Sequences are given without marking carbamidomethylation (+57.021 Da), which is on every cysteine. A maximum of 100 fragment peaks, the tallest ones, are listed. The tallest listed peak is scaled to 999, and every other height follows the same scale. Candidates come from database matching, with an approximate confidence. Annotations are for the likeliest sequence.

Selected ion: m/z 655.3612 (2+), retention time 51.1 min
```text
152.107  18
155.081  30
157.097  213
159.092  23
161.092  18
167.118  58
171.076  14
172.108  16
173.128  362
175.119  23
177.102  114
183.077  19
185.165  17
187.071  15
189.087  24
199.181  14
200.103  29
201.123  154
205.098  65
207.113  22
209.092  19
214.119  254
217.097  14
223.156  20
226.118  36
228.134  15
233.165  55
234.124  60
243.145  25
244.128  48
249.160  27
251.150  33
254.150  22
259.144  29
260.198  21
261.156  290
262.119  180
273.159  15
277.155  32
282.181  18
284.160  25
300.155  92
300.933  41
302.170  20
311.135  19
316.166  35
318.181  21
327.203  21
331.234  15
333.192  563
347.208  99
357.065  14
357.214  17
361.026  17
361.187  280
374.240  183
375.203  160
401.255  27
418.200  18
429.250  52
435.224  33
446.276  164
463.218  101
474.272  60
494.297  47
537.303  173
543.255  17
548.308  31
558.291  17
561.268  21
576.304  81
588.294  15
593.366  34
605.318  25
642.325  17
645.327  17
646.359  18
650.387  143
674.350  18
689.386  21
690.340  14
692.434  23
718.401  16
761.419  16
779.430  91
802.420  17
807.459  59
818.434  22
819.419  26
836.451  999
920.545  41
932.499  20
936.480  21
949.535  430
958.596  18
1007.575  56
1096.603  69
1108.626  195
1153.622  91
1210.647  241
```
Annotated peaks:
261.16 → y2 +NK
374.24 → y3 +I
537.30 → y4 +Y
650.39 → y5 +L
779.43 → y6 +E
836.45 → y7 +G
949.54 → y8 +I
1096.60 → y9 +F
1153.62 → y10 +G
1210.65 → y11 +G
157.10 → b2 +VG
214.12 → b3 +G
361.19 → b4 +F
474.27 → b5 +I
936.48 → b9
243.15 → y2-H2O
244.13 → y2-NH3
357.21 → y3-NH3
761.42 → y6-H2O
818.43 → y7-H2O
819.42 → y7-NH3
642.33 → b7-H2O
333.19 → a4
446.28 → a5
646.36 → precursor-H2O²⁺
177.10 → internal-GF-CO
187.07 → internal-GE
205.10 → internal-GF
228.13 → internal-IN
249.16 → internal-LY-CO
262.12 → internal-GGF
277.16 → internal-LY
300.16 → internal-IGE
318.18 → internal-GFI
375.20 → internal-GGFI
463.22 → internal-GELY
Candidate: VGGFIGELYINK
How sure: confident
Molecular formula: C62H96N14O17; Theoretical neutral mass: 1308.7078 Da; Error: +0.0 ppm; Share of listed intensity explained: 69%; Cleavages seen: 10 of 11; Order not fixed by the main ion series: N11-K12

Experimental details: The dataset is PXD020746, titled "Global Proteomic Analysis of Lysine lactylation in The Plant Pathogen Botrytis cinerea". The protease used was trypsin. The instrument in this experiment was Q Exactive HF; ions were fragmented by HCD.